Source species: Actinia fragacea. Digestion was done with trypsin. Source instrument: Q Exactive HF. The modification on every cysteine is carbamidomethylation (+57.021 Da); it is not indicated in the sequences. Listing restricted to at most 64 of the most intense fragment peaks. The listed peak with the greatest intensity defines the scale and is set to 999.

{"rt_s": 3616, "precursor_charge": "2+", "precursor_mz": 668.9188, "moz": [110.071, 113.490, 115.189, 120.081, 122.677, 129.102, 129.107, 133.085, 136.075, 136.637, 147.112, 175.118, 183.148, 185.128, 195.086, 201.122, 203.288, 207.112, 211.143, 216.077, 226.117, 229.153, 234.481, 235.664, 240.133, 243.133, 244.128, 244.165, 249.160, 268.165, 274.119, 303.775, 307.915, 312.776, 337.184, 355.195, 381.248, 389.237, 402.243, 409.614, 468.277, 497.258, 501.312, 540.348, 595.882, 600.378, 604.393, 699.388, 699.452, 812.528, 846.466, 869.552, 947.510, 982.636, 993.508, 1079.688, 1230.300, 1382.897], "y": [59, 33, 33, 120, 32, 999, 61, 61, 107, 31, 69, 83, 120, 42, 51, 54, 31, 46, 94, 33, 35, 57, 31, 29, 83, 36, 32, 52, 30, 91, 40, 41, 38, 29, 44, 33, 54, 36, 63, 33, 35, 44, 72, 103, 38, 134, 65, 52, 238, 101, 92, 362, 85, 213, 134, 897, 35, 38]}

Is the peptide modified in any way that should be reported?
Yes. To report: acetylation on the N-terminus.

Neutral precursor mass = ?
By the relation M = (m/z − 1.00728) × 2, M is 1335.823 Da.

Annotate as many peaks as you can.
y1+ 175.118; int(PL-CO) 183.148; int(PL) 211.143; b2-H2O+ 240.133; int(PLG) 268.165; b3-H2O+ 337.184; b3+ 355.195; int(PLGI) 381.248; y4+ 402.243; b4+ 468.277; y5+ 501.312; y11++ 540.348; y12-NH3++ 595.882; y6+ 600.378; y12++ 604.393; y7+ 699.452; y8+ 812.528; y9+ 869.552; y10+ 982.636; y11+ 1079.688

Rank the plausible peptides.
[Acetyl]-SKPLGIVVVGLGR
Assignment confidence: very high
Also possible: none found